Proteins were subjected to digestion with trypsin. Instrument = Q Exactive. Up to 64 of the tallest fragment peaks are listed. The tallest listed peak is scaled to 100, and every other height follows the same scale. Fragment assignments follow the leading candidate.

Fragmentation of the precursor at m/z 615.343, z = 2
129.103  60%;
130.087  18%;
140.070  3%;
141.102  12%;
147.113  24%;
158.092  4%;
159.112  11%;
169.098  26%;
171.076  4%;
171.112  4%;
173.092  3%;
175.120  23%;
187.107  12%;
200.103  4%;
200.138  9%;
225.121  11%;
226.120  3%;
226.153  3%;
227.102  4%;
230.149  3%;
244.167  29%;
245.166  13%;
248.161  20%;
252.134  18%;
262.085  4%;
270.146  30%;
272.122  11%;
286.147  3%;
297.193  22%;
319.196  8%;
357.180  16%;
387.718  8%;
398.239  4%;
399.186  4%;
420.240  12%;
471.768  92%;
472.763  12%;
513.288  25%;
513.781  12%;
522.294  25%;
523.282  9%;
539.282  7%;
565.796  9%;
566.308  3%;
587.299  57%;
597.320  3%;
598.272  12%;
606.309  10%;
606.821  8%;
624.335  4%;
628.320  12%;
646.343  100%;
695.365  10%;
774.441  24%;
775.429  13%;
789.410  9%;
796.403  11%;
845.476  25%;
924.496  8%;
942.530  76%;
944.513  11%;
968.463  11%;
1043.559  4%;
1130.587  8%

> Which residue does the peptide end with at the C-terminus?
K, lysine.

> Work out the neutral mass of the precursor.
That works out to 1228.671 Da: (m/z − 1.00728) × 2.

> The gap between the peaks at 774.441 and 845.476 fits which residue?
A residue mass of 71.037, that of alanine (A), matches the observed gap of 71.035.

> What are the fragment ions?
y1-H2O at 129.103 | y1-NH3 at 130.087 | y1 at 147.113 | a2 at 159.112 | b2-H2O at 169.098 | TA internal at 173.092 | b2 at 187.107 | AK internal at 200.138 | KP internal at 226.153 | PE internal at 227.102 | y2-H2O at 230.149 | y2 at 248.161 | b3-H2O at 270.146 | PAK internal at 297.193 | y3 at 319.196 | STPA internal at 357.180 | y7^2+ at 387.718 | TPAK internal at 398.239 | PETA internal at 399.186 | y4 at 420.240 | y9^2+ at 471.768 | y10-H2O^2+ at 513.288 | y10-NH3^2+ at 513.781 | y10^2+ at 522.294 | y11^2+ at 565.796 | p-NH3^2+ at 606.821 | PAKPET internal at 624.335 | y6-H2O at 628.320 | y6 at 646.343 | y7 at 774.441 | y8 at 845.476 | y9 at 942.530 | y10 at 1043.559 | y11 at 1130.587

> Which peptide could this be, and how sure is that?
* VSTPAKPETATK	secure

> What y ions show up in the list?
y1, y2, y3, y4, y6, y7, y8, y9, y10 and y11.